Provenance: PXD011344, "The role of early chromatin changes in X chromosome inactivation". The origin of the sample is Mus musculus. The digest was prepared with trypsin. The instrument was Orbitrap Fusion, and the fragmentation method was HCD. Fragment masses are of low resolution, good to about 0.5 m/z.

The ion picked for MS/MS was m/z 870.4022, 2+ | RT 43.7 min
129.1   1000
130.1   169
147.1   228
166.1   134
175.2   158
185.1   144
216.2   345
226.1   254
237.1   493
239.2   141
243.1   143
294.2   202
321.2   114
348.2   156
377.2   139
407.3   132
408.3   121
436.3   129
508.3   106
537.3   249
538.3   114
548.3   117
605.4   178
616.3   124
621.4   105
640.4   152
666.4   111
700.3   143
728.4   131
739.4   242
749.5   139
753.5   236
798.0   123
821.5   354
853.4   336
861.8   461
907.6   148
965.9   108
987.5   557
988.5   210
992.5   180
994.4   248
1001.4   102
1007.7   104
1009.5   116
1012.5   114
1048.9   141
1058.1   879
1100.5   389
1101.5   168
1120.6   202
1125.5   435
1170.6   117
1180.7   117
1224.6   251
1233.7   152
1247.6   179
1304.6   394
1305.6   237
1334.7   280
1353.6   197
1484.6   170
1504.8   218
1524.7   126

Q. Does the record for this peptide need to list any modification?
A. No, there is none to report.

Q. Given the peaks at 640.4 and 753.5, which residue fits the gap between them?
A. The gap is 113.1, which matches leucine or isoleucine (L/I), residue mass 113.1.

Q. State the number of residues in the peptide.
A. 16 residues in total.

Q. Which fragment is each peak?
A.
147.1 → y1 +K
321.2 → y3 +CA
537.3 → y5 +SE
739.4 → y7 +SD
987.5 → y9 +TF
1100.5 → y10 +I
1247.6 → y11 +F
1304.6 → y12 +G
1524.7 → y14 +GY
216.2 → b2 +SK
436.3 → b4 +GY
640.4 → b6 +GF
753.5 → b7 +I
1001.4 → b9 +TF
129.1 → y1-H2O
861.8 → prec-H2O++
538.3 → y5 isotope
988.5 → y9 isotope
1101.5 → y10 isotope
1305.6 → y12 isotope

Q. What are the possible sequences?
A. SKGYGFITFSDSECAK (prob. 99%)

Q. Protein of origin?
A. RNA-binding protein 39 (Rbm39, Q8VH51), residues 290 to 305.